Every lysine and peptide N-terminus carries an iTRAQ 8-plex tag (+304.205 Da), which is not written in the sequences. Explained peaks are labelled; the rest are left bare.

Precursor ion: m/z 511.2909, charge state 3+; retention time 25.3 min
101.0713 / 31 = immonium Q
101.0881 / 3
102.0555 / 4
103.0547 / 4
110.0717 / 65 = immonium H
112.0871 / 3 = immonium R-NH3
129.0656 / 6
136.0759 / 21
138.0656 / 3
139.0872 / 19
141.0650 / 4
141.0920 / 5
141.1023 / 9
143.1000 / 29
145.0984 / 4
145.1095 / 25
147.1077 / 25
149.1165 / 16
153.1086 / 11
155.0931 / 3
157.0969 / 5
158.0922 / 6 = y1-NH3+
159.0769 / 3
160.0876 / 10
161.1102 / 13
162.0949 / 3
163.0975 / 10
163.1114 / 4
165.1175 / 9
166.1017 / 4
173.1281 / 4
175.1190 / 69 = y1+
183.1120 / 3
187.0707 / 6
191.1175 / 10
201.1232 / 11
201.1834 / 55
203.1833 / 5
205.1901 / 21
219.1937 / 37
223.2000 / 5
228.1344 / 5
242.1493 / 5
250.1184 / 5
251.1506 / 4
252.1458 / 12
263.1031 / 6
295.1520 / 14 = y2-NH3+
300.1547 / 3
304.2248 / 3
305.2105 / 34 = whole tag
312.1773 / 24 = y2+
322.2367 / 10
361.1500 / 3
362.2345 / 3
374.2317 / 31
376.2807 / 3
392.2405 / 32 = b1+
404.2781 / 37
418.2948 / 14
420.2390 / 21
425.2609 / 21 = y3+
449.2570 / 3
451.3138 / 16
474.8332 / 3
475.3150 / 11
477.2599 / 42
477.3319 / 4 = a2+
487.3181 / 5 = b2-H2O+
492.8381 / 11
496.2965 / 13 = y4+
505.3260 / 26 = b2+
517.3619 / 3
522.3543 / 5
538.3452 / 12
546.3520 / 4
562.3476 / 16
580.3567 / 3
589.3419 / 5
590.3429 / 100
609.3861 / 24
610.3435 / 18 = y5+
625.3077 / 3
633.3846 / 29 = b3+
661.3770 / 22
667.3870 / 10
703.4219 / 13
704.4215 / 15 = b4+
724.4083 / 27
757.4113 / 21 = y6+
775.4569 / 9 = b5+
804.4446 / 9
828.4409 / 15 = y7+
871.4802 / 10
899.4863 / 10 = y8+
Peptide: SLQAAFNALHR
Certainty: secure, 99%
Competing matches: nothing close
Calculated monoisotopic mass: 1530.8574 Da
Bond coverage: 10 of 10
Source protein: Glypican-1 (A0A3Q1FNK1)
Protein positions: 90-100
Protein's organism: Acanthochromis polyacanthus
Measured neutral mass: 1530.851 Da
Stretches of unproven order: none

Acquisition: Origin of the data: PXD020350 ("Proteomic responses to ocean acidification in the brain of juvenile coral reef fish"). Taxon: Acanthochromis polyacanthus. enzyme=trypsin. Instrument: Q Exactive HF.